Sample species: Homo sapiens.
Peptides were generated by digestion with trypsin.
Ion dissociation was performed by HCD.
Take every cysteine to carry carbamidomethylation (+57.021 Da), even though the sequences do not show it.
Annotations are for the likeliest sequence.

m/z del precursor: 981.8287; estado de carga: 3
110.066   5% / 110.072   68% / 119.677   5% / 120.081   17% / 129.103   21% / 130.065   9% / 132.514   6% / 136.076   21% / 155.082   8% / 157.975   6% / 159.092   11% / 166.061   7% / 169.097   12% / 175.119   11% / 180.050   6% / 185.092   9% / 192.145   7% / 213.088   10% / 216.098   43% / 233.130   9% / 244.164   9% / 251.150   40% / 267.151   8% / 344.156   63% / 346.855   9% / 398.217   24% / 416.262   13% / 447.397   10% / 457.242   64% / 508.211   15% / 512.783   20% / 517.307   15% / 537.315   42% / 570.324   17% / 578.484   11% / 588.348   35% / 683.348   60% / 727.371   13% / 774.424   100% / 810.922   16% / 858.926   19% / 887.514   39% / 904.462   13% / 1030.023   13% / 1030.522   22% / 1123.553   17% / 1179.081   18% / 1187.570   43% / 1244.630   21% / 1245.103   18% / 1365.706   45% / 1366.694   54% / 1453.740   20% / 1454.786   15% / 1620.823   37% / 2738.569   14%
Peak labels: 175.119 (y1 +R); 416.262 (y3 +LQ); 517.307 (y4 +T); 588.348 (y5 +A); 774.424 (y6 +W); 887.514 (y7 +L); 512.783 (y8++ +H); 1365.706 (y11 +PDE); 683.348 (y11++); 858.926 (y14++ +TYS); 1030.023 (y17++ +VKD); 1187.570 (y19++ +EW); 216.098 (b2 +SQ); 344.156 (b3 +Q); 457.242 (b4 +L); 570.324 (b5 +I); 1179.081 (y19-NH3++); 185.092 (internal-SP); 213.088 (internal-PD); 251.150 (internal-HL); 110.072 (H immonium); 136.076 (Y immonium); 159.092 (W immonium); 1030.522 (y17++ 13C)
Proposed peptide: SQQLIEWVKDTYSPDEHLWATLQR - 0.99
Modified residues: none; Molecular formula: C133H199N35O41; Calculated mass: 2942.4563 Da; Mass error: +2.7 ppm; Explained intensity: 62%; Source protein: Beta-1,3-galactosyl-O-glycosyl-glycoprotein beta-1,6-N-acetylglucosaminyltransferase 3 (GCNT3, O95395); Taxon: Homo sapiens; Neutral mass: 2942.464 Da